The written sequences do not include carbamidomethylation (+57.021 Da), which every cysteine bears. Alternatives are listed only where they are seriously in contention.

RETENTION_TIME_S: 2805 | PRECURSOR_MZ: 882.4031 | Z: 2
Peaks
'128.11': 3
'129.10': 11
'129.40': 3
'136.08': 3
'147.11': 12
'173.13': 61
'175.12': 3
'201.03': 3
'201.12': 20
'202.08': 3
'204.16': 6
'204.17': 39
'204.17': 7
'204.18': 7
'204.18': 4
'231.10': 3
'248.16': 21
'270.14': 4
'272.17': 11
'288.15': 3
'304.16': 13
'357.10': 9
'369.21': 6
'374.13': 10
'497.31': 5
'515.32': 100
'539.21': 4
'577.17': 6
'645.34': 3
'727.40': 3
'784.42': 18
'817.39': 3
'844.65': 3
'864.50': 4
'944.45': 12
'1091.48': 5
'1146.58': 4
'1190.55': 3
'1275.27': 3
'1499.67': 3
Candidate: SISNGDVM(ox)CGPDPGLTK, probability 0.99
Modifications: oxidation on M8 | Elemental formula: C71H118N20O28S2 | Theoretical neutral mass: 1762.7866 Da | Precursor mass error: +2.9 ppm | Share of listed intensity explained: 68% | Bonds covered: 10 of 16 | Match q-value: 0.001 | Observed mass: 1762.792 Da | Order not fixed by the main ion series: S1-I2, N4-D6, P11-D12, P13-L15
Peak assignments: {"y1-H2O": 129.10, "y1": 147.11, "a2": 173.13, "b2": 201.12, "internal-SN": 202.08, "y2": 248.16, "b3-H2O": 270.14, "b3": 288.15, "internal-PGLT": 369.21, "internal-SNGD": 374.13, "y5-H2O": 497.31, "y5": 515.32, "y7": 727.40, "y8": 784.42, "y9": 944.45, "y10": 1091.48, "y11": 1190.55, "y15-CH4SO": 1499.67}

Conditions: Enzymatic digestion was performed using trypsin. The measurements were made on Q Exactive.